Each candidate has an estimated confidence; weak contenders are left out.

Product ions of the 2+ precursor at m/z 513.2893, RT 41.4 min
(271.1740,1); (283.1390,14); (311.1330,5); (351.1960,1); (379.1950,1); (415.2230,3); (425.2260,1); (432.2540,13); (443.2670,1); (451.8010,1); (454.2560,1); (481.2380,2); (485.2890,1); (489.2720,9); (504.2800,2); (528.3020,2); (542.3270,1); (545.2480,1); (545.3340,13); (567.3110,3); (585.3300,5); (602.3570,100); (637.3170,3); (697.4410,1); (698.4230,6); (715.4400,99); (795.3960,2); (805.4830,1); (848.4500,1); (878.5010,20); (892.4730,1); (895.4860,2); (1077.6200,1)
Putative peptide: FYIGLGSRL
Match probability: 50%
Alternatives: FYIGLGSRI (50%)
These differ only by I and L, which have the same mass.
What each peak is (best match):
602.3570,y6+
715.4400,y7+
878.5010,y8+
283.1390,a2+
432.2540,y4+
545.3340,y5+
698.4230,y7-NH3+
585.3300,y6-NH3+
311.1330,b2+
415.2230,y4-NH3+
481.2380,b4+
504.2800,parent-H2O++
528.3020,y5-NH3+
271.1740,y2-NH3+

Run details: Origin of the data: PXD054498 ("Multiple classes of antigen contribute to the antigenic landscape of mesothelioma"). Sampled organism(s): Homo sapiens. Recorded for this sample: material: pleural effusion cells; clinical group: epithelioid malignant pleural mesothelioma; extract: HLA class I peptides (W6/32 immunoprecipitation). The peptides were analyzed without enzymatic digestion. MS/MS acquired on Bruker Daltonics timsTOF series.